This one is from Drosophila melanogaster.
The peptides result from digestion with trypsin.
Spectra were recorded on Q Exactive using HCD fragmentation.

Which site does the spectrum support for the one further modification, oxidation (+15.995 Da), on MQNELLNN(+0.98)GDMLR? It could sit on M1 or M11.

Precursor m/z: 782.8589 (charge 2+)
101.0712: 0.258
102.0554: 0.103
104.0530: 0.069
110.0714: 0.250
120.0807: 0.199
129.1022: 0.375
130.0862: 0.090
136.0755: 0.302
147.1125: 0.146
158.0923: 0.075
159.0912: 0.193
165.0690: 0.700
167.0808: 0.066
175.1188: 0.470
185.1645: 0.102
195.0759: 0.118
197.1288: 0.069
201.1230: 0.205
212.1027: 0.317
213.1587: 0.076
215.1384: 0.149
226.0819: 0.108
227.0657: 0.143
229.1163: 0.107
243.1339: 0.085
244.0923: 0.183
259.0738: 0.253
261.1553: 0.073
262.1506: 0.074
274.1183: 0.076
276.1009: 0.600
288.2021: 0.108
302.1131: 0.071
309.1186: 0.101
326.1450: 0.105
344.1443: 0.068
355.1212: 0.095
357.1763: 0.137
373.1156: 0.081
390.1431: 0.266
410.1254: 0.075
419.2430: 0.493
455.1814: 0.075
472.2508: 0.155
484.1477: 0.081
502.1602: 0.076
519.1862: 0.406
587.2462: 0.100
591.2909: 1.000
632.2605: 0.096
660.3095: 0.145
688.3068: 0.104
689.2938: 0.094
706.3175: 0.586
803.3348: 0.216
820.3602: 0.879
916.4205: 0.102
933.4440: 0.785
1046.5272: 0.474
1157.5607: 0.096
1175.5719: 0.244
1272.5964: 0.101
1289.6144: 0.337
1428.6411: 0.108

Site = M1; peptide = M(+15.99)QNELLNN(+0.98)GDMLR. For y5 at 591.2909, y7 at 820.3602 and y8 at 933.4440, M1 gives a match and placement on M11 gives none.

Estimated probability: 99%
Peak annotations: y1 (175.1188), y2 (288.2021), y3 (419.2430), y5 (591.2909), y6 (706.3175), y7 (820.3602), y8 (933.4440), y9 (1046.5272), y10 (1175.5719), y11 (1289.6144), b2 (276.1009), b3 (390.1431), b4 (519.1862), y1-NH3 (158.0923), y6-H2O (688.3068), y6-NH3 (689.2938), y7-NH3 (803.3348), y8-NH3 (916.4205), y10-H2O (1157.5607), y11-NH3 (1272.5964), b2-CH4SO (212.1027), b2-NH3 (259.0738), b3-CH4SO (326.1450), b3-NH3 (373.1156), b4-NH3 (502.1602), int EL-CO (215.1384), int NE-H2O (226.0819), int EL (243.1339), int NE (244.0923), int NEL (357.1763), imm(Q) (101.0712), imm(E) (102.0554), imm(M) (104.0530)